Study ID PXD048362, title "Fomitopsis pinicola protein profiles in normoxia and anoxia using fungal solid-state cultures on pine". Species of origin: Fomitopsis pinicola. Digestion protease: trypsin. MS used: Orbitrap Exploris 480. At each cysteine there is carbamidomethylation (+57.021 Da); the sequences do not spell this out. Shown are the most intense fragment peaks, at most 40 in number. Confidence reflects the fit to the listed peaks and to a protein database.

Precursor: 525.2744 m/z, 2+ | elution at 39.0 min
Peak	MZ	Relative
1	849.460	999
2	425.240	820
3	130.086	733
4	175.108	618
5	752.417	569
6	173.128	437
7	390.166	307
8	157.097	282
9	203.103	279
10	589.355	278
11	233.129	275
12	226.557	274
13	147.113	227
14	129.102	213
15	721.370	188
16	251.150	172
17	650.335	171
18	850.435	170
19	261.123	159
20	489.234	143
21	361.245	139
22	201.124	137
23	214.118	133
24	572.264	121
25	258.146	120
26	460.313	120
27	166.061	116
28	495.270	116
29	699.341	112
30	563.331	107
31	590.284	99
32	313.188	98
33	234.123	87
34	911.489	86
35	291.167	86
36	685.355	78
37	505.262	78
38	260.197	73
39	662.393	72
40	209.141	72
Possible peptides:
* SLGAAGLMSSR (0.90)
Calculated mass: 1048.5335 Da
Error: +0.7 ppm
Bonds covered: 4 of 10
Observed mass: 1048.534 Da
Residues the ladder does not order: S1-L2, G6-R11
Peak identities:
y6: 650.335
y7: 721.370
b2: 201.124
b3: 258.146
a2: 173.128
Probably mixed in: LHVNVVVIGHVDSGK [z=3] - y1 147.113, b2 251.150, y3 291.167, y5 505.262, b5 563.331, y7 699.341, y9 911.489